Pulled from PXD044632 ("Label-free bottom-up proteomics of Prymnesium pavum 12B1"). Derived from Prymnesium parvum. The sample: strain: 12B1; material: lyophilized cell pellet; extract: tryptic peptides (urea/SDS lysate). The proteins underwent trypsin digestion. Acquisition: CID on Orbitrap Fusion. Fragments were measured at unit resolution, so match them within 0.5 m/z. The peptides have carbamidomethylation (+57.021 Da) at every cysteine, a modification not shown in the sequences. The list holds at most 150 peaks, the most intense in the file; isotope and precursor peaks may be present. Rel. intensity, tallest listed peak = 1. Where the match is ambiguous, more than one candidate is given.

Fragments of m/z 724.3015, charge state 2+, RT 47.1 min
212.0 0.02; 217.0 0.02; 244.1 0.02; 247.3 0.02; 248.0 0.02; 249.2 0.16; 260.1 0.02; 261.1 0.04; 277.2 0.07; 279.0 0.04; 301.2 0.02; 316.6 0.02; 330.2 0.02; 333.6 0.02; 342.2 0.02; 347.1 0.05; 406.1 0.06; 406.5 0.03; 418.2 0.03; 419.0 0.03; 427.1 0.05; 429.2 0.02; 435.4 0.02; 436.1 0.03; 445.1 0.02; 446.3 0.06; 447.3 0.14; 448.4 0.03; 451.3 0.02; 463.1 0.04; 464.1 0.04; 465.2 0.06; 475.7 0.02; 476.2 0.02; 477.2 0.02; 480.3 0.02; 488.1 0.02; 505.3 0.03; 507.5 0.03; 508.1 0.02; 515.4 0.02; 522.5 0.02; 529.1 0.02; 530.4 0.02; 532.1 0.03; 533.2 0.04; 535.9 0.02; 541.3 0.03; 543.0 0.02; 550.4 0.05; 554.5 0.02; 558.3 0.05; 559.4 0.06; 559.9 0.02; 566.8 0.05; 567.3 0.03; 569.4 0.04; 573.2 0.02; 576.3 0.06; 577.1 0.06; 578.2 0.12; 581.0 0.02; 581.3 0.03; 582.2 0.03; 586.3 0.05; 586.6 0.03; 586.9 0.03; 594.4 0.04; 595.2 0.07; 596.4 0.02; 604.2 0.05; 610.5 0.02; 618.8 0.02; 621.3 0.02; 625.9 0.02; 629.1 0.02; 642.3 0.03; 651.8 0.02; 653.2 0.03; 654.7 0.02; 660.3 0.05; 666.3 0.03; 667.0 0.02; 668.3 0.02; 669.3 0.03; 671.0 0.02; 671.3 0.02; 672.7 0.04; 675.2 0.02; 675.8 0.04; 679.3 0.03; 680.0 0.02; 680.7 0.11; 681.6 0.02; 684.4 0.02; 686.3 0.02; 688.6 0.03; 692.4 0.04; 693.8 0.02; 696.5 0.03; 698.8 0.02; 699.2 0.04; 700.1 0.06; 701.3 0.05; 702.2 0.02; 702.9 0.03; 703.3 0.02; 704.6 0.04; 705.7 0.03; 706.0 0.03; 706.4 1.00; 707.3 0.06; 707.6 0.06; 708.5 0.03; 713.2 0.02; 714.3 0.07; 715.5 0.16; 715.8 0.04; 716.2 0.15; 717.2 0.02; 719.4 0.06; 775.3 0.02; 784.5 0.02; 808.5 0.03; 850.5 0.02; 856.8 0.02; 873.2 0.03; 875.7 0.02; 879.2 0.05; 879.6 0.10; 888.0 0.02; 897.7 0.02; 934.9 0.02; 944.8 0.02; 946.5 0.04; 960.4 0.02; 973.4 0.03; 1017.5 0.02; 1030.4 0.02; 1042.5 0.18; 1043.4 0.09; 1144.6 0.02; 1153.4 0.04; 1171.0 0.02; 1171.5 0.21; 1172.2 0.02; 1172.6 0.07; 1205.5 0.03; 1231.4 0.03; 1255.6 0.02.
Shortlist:
* YLEYCDEQEAK - high, 99%
PTMs: only the fixed ones
Chemical formula: C62H90N14O24S
Calculated monoisotopic mass: 1446.5973 Da
Error: -6.1 ppm
Matched intensity: 17%
Bonds covered: 5 of 10
Taxon: Prymnesium parvum
Matched peaks:
a_2: 249.2
b_2: 277.2
b_4: 569.4
prec-18^2+: 715.5
y_6: 719.4
y_7: 879.6
b_7: 973.4
y_8: 1042.5
y_8 iso1: 1043.4
y_9: 1171.5